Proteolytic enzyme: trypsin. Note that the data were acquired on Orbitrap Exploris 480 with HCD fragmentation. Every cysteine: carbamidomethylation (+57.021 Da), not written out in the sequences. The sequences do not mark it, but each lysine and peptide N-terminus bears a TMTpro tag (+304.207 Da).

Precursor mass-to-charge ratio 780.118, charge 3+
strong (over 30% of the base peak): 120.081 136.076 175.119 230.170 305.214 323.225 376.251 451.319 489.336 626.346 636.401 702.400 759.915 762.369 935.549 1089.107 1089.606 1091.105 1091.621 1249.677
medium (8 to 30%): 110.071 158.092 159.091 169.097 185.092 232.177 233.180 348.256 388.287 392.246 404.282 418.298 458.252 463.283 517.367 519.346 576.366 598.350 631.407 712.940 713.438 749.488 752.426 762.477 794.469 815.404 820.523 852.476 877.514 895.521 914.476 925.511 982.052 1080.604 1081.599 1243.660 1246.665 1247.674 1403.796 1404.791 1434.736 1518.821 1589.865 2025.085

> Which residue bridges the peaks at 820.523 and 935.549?
With a residue mass of 115.027, aspartate (D) matches the gap of 115.026.

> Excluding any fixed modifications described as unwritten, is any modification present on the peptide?
None.

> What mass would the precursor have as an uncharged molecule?
2337.332 Da, obtained as 3 × (m/z − 1.00728).

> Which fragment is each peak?
175.12 [y1 +R], 815.40 [y7], 914.48 [y8 +V], 1403.80 [y10 +GK], 702.40 [y10++], 1518.82 [y11 +D], 759.92 [y11++], 1589.87 [y12 +A], 925.51 [y14++ +FL], 982.05 [y15++ +I], 376.25 [b1 +A], 489.34 [b2 +I], 636.40 [b3 +F], 749.49 [b4 +L], 820.52 [b5 +A], 935.55 [b6 +D], 712.94 [b8++ +GK], 762.48 [b9++ +V], 158.09 [y1-NH3], 348.26 [a1], 120.08 [imm F], 305.21 [cleaved tag], 713.44 [b8++ iso1], 1404.79 [y10 iso1]

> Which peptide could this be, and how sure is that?
AIFLADGKVFTTGFSR
Certainty: 0.99

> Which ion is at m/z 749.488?
m/z 749.488 = b4; the first 4 residues (AIFL), charge 1+.